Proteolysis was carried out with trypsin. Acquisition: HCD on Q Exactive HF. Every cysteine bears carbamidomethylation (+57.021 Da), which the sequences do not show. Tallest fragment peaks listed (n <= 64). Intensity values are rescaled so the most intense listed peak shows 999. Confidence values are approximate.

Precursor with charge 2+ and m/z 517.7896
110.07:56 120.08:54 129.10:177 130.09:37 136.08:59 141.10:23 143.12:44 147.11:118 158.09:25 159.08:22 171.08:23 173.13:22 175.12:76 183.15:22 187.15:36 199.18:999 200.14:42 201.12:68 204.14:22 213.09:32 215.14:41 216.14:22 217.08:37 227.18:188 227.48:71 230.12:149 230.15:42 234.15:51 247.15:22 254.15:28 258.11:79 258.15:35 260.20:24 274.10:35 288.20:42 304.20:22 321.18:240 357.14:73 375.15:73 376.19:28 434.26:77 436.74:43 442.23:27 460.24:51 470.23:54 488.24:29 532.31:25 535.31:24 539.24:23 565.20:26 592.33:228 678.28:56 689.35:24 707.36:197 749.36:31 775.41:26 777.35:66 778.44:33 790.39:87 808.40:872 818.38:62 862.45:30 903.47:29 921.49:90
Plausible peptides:
#1 LITDGTISSK: 0.99
Chemical formula: C44H79N11O17
Backbone bonds with an ion: 9 of 9
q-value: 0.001
Order not shown by the fragments: none
Marked peaks:
129.10 y1-H2O
130.09 y1-NH3
147.11 y1
159.08 internal-GT
173.13 internal-IS-CO
187.15 internal-IT-CO
199.18 a2
201.12 internal-IS
215.14 internal-IT
216.14 y2-H2O
217.08 internal-TD
227.18 b2
234.15 y2
274.10 internal-TDG
321.18 y3
375.15 internal-TDGT
434.26 y4
535.31 y5
592.33 y6
689.35 y7-H2O
707.36 y7
790.39 y8-H2O
808.40 y8
903.47 y9-H2O
921.49 y9